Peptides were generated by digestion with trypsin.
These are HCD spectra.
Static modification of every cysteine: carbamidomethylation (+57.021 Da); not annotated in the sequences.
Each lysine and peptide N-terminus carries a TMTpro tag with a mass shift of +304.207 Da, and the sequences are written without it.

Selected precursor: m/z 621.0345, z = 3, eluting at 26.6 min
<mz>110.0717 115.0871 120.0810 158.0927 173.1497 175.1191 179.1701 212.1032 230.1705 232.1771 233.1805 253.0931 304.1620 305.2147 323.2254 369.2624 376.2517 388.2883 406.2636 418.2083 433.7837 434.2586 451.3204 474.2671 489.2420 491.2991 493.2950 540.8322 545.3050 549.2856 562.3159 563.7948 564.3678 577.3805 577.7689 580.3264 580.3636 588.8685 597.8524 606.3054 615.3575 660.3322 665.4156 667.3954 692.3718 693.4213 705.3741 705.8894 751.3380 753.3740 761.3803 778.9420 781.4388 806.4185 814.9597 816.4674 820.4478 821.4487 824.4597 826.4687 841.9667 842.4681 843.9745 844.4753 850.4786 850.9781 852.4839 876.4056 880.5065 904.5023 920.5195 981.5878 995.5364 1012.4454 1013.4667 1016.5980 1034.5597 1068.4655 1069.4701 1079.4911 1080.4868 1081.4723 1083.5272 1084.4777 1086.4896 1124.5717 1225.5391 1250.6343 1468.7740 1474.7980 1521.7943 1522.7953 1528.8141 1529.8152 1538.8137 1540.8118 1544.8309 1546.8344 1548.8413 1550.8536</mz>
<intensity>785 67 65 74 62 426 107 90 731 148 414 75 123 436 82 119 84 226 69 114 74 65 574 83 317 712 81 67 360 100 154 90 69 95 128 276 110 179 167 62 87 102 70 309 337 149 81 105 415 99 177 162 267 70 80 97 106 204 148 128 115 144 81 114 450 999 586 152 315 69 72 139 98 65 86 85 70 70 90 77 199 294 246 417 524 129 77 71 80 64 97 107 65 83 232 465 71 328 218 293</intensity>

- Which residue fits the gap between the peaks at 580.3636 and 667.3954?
  Difference 87.0318, in line with serine (S) (residue mass 87.0320).

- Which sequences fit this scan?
  KEDVNSEK (prob. 0.99)

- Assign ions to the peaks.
  451.3204,y1
580.3636,y2
667.3954,y3
781.4388,y4
880.5065,y5
995.5364,y6
1124.5717,y7
369.2624,b1^2
433.7837,b2^2
981.5878,b3
491.2991,b3^2
540.8322,b4^2
597.8524,b5^2
705.8894,b7^2
615.3575,p-NH3^3
305.2147,whole tag

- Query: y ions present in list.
  y1, y2, y3, y4, y5, y6 and y7.

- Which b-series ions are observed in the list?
  b1, b2, b3, b4, b5 and b7.

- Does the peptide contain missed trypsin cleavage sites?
  Total missed: 1 (after K1).

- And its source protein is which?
  Doublecortin domain-containing protein 2 (DCDC2, Q9UHG0, Homo sapiens), residues 280 to 287.